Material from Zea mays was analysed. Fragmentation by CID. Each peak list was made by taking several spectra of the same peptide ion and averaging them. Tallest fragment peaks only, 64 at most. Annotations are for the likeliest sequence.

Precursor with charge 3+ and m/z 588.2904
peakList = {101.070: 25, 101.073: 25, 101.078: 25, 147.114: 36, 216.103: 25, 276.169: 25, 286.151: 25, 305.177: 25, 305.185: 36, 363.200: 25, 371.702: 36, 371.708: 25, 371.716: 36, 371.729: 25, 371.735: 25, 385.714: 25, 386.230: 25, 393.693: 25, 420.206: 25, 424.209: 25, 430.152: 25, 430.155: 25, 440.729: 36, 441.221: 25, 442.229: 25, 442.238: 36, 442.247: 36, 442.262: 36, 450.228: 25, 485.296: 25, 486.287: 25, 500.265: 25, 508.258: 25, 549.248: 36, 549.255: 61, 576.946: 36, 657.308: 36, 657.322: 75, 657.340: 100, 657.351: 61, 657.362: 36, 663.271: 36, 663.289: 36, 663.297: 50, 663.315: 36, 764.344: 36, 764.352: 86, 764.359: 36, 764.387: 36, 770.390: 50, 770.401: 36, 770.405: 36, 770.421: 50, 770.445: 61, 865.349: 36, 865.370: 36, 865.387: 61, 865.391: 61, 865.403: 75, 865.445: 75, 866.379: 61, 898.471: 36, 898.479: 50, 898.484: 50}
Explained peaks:
147.114 → y1 +K
305.185 → y3 +AS
420.206 → y4 +D
549.248 → y5 +E
663.297 → y6 +N
764.344 → y7 +T
865.391 → y8 +T
442.238 → b4
657.340 → b6 +SQ
770.421 → b7 +L
385.714 → b7++
898.471 → b8 +Q
500.265 → b9++ +T
424.209 → y8-H2O++
440.729 → b8-H2O++
441.221 → b8-NH3++
663.315 → b12-H2O++
430.155 → internal-NEDA
101.070 → imm(Q)
Sequence: GDLRSQLQTTNEDASK (high)
PTMs: none
Theoretical neutral mass: 1761.8493 Da
Residues the ladder does not order: G1-R4, S5-Q6, A14-S15